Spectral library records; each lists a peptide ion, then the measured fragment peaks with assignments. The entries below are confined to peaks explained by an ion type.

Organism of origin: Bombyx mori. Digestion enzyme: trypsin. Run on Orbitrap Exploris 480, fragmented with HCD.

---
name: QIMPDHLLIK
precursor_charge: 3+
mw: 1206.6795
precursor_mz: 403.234
Mz: [129.10, 130.09, 147.11, 187.14, 214.16, 224.14, 242.15, 260.20, 312.22, 350.14, 352.66, 355.18, 366.18, 373.28, 409.25, 418.26, 463.23, 486.37, 567.26, 576.32, 623.42, 689.40, 704.32, 738.45, 835.50]
h: [1.000, 0.674, 0.975, 0.114, 0.164, 0.121, 0.434, 0.199, 0.074, 0.152, 0.370, 0.114, 0.081, 0.100, 0.153, 0.396, 0.137, 0.094, 0.216, 0.270, 0.116, 0.104, 0.131, 0.123, 0.153]
assignment: ["y1-H2O+", "y1-NH3+", "y1+", "y3++", "a2+", "b2-H2O+", "b2+", "y2+", "y5++", "int PDH", "b6-H2O++", "b3-H2O+", "int DHL", "y3+", "y7-H2O++", "y7++", "int PDHL", "y4+", "b5-H2O+", "int PDHLL", "y5+", "int PDHLLI", "b6-H2O+", "y6+", "y7+"]
Confidence: almost certain, 99%